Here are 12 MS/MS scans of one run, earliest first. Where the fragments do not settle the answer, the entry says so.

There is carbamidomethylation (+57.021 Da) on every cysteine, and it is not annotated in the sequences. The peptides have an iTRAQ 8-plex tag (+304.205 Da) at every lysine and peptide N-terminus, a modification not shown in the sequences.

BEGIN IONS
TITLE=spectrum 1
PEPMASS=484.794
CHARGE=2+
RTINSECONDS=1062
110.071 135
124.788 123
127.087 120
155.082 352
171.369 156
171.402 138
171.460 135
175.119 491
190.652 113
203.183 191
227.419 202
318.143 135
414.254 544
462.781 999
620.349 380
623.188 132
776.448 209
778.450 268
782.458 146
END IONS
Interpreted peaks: none
Leading candidate: no confident match
Neutral mass: 967.573 Da

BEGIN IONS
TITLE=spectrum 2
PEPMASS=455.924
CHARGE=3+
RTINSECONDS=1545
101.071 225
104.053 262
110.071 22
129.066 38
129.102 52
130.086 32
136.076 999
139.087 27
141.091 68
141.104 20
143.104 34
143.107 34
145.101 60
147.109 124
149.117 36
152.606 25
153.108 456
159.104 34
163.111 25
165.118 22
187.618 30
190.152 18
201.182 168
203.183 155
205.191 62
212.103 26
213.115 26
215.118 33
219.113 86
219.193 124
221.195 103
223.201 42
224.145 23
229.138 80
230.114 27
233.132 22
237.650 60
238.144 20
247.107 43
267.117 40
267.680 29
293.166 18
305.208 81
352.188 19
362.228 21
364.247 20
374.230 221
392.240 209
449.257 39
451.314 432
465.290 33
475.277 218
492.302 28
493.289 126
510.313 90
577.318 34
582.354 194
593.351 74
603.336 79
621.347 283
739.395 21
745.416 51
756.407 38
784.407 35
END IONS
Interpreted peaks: none
Leading candidate: unassigned
Neutral mass: 1364.750 Da

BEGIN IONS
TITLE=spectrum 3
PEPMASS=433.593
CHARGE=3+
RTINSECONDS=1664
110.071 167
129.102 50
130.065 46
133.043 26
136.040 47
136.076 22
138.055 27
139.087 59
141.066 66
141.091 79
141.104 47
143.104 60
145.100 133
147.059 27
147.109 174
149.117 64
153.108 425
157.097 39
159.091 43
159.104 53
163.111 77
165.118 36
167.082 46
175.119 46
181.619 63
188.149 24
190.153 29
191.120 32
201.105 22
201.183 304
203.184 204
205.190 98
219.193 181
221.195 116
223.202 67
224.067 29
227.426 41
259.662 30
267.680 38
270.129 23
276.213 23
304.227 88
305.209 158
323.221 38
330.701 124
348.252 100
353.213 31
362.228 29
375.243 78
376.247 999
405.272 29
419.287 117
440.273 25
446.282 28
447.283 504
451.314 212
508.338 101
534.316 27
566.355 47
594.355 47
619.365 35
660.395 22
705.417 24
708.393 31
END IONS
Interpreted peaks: none
Leading candidate: no peptide assigned
Neutral mass: 1297.757 Da

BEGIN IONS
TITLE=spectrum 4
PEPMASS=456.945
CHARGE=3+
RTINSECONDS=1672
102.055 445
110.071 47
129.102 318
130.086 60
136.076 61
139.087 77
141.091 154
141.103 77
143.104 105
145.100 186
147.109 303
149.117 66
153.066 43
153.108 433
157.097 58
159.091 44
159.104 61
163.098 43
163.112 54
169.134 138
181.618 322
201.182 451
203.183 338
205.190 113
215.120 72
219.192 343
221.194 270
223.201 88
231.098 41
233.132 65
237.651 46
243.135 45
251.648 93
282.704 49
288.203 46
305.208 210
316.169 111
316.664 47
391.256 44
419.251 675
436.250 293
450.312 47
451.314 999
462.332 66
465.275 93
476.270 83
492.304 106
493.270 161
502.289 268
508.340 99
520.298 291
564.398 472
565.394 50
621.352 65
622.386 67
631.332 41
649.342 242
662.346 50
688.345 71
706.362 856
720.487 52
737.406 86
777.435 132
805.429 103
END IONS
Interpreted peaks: y1 at 451.31 | y2 at 564.40 | y2++ at 282.70 | y4 at 720.49 | b1 at 419.25 | b2 at 520.30 | b3 at 649.34 | b4 at 706.36 | b5 at 805.43 | b2-H2O at 502.29 | b3-H2O at 631.33 | b4-H2O at 688.35 | a1 at 391.26 | a2 at 492.30 | a3 at 621.35 | a5 at 777.44 | Imm-E at 102.06 | whole tag at 305.21
Leading candidate: NTEGVLK
Match confidence: high
Explained intensity: 46%
Neutral mass: 1367.813 Da
Residues whose order the peaks leave open: none

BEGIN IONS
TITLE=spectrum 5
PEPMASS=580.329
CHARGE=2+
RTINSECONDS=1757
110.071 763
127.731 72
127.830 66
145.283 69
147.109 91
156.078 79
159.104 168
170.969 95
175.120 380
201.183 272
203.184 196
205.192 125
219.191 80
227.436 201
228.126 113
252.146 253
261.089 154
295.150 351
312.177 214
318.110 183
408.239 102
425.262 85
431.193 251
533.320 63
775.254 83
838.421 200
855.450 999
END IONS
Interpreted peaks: none
Leading candidate: no reliable match
Neutral mass: 1158.643 Da

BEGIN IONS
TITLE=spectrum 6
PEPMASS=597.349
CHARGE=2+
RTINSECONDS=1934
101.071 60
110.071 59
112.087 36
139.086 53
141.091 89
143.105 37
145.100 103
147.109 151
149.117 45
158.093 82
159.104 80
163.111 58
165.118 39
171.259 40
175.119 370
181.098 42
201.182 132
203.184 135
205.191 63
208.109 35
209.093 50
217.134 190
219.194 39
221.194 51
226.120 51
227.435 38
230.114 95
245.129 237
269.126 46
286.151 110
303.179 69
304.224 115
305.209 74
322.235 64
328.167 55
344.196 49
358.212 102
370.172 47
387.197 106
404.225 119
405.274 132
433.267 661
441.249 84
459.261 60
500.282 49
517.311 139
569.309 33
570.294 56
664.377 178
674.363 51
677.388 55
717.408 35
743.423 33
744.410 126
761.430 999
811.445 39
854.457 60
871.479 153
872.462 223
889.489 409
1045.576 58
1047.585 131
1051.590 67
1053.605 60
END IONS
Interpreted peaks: y1 at 175.12 | y2 at 303.18 | y3 at 404.23 | y4 at 517.31 | y5 at 664.38 | y6 at 761.43 | b1 at 433.27 | b3 at 677.39 | y1-NH3 at 158.09 | y2-NH3 at 286.15 | y3-NH3 at 387.20 | y4-NH3 at 500.28 | y6-H2O at 743.42 | y6-NH3 at 744.41 | a1 at 405.27 | internal-PF-CO at 217.13 | internal-TQ at 230.11 | internal-PF at 245.13 | internal-PFL at 358.21 | internal-PFLT at 459.26 | Imm-Q at 101.07 | Imm-R-NH3 at 112.09
Leading candidate: QPFLTQR
Match confidence: high
Explained intensity: 55%
Taxon: Capra hircus
Neutral mass: 1192.683 Da
Residues whose order the peaks leave open: none

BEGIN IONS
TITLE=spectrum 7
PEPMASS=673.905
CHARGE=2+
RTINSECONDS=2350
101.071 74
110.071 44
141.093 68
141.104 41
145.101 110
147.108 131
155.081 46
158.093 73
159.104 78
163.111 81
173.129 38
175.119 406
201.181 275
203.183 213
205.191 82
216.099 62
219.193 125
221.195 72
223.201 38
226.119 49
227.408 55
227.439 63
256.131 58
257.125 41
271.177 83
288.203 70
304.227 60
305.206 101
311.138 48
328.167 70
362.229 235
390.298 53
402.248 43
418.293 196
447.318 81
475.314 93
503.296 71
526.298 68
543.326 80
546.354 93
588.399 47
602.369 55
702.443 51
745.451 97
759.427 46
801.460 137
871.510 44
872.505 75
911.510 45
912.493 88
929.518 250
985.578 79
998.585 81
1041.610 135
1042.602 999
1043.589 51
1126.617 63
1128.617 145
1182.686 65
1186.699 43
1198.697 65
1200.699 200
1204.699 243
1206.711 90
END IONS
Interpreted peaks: y1 at 175.12 | y2 at 288.20 | y3 at 402.25 | y4 at 503.30 | y5 at 602.37 | y7 at 801.46 | y8 at 929.52 | b1 at 418.29 | b2 at 546.35 | b4 at 745.45 | y1-NH3 at 158.09 | y2-NH3 at 271.18 | y8-H2O at 911.51 | y8-NH3 at 912.49 | b7-H2O at 1041.61 | b7-NH3 at 1042.60 | a1 at 390.30 | internal-TN at 216.10 | internal-QQ at 257.13 | Imm-Q at 101.07
Leading candidate: LQQAVTNLR
Match confidence: high
Explained intensity: 44%
Neutral mass: 1345.795 Da
Residues whose order the peaks leave open: Q3-A4

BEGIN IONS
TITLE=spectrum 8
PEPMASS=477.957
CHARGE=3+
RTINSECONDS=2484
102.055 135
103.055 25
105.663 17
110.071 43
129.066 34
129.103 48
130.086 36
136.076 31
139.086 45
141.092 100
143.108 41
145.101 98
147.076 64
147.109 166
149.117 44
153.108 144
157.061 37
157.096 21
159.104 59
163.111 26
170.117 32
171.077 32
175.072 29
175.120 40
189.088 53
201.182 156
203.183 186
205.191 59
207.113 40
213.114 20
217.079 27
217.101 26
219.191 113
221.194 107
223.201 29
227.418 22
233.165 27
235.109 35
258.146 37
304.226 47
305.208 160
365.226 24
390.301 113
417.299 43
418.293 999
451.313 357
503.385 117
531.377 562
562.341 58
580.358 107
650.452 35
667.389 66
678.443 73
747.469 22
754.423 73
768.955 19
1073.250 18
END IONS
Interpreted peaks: y1 at 451.31 | y2 at 580.36 | y3 at 667.39 | y4 at 754.42 | b1 at 418.29 | b2 at 531.38 | b3 at 678.44 | y2-H2O at 562.34 | b4-H2O at 747.47 | a1 at 390.30 | a2 at 503.39 | a3 at 650.45 | internal-SS-CO at 147.08 | internal-SS-H2O at 157.06 | internal-SS at 175.07 | internal-SE-CO at 189.09 | internal-SE at 217.08 | Imm-E at 102.06 | whole tag at 305.21
Leading candidate: LLFSSEK
Match confidence: high
Explained intensity: 60%
Taxon: Capra hircus
Neutral mass: 1430.849 Da
Residues whose order the peaks leave open: none

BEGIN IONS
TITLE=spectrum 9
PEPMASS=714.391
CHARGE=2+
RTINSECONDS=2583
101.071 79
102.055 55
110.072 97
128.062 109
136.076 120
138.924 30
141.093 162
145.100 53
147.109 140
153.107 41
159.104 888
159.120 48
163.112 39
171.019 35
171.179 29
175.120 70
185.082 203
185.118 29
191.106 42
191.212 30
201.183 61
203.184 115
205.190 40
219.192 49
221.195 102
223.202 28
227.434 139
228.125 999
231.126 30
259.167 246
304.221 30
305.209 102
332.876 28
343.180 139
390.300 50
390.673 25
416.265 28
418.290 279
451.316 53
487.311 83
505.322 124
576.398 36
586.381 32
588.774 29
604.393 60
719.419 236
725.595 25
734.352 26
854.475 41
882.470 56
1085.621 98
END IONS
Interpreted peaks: none
Leading candidate: no peptide assigned
Neutral mass: 1426.767 Da

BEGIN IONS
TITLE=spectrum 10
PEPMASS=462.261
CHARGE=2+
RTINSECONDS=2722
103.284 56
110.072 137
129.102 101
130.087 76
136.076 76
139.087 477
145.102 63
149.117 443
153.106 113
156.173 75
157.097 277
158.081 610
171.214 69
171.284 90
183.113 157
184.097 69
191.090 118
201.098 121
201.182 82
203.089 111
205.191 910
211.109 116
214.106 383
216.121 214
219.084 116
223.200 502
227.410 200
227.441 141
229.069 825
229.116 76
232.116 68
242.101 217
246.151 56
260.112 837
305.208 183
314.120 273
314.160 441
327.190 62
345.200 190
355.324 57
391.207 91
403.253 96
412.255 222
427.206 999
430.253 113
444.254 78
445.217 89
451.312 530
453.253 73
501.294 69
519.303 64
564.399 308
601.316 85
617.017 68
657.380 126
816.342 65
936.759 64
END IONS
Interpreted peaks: none
Leading candidate: unknown
Neutral mass: 922.507 Da

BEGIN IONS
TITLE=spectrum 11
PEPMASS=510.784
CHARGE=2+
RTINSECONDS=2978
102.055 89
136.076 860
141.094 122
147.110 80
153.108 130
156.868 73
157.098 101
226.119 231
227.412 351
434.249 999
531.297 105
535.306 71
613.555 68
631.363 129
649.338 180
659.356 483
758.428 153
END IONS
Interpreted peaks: none
Leading candidate: unknown
Neutral mass: 1019.553 Da

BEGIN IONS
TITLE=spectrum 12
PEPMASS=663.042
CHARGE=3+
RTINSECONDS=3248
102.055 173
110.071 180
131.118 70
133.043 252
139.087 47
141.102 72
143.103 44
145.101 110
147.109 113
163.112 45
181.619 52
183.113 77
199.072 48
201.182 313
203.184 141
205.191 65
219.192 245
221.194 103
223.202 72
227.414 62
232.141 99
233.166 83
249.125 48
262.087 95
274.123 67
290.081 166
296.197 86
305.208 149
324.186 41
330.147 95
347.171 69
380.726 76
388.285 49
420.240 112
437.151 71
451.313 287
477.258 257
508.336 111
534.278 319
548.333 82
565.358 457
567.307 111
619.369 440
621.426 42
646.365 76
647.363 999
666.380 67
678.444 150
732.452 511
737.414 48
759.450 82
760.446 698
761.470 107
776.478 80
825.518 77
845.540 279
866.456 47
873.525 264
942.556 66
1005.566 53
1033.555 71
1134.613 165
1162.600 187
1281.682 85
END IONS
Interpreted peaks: none
Leading candidate: unidentified
Neutral mass: 1986.104 Da

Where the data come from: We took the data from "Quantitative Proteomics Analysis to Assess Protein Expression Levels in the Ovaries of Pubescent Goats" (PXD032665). Species sampled: Capra hircus. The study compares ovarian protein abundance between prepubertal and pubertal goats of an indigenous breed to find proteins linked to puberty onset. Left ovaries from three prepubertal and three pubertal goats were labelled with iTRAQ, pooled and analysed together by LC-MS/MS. Sample details: strain: Anhui white goat; material: ovary; itraq mix: prepubertal and pubertal ovaries. The proteins underwent trypsin digestion. For these measurements the instrument was Q Exactive HF.